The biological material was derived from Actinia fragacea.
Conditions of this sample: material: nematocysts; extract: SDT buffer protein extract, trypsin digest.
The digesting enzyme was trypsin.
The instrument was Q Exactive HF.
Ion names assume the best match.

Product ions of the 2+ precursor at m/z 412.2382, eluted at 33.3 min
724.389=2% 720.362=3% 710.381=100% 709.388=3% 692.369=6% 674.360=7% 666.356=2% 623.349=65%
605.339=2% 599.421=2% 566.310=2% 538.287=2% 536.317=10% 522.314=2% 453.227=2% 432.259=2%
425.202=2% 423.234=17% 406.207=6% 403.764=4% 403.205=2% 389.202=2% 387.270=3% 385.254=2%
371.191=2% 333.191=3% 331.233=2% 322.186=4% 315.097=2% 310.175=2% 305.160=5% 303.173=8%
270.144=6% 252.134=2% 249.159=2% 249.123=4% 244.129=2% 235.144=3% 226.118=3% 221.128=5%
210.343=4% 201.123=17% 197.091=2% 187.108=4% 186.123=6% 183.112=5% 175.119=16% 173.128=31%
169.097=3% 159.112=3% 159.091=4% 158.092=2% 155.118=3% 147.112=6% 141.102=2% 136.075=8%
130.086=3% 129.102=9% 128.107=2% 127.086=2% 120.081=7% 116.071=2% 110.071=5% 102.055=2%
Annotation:
120.08 Imm-F
158.09 y1-NH3
173.13 a2
175.12 y1
183.11 b2-H2O
201.12 b2
221.13 int. TF-CO
249.12 int. TF
270.14 b3-H2O
303.17 y5-H2O²⁺
305.16 y2-NH3
322.19 y2
389.20 int. SSIT
406.21 y3-NH3
423.23 y3
536.32 y4
605.34 y5-H2O
623.35 y5
692.37 y6-H2O
710.38 y6
Peptide call: ISSITFR (confidence 99%)
Mods: none | Molecular formula: C37H62N10O11 | Theoretical neutral mass: 822.4600 Da | Precursor mass error: +2.3 ppm | Cleavages seen: 6 of 6 | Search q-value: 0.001 | Neutral mass: 822.462 Da | Order taken from the database: none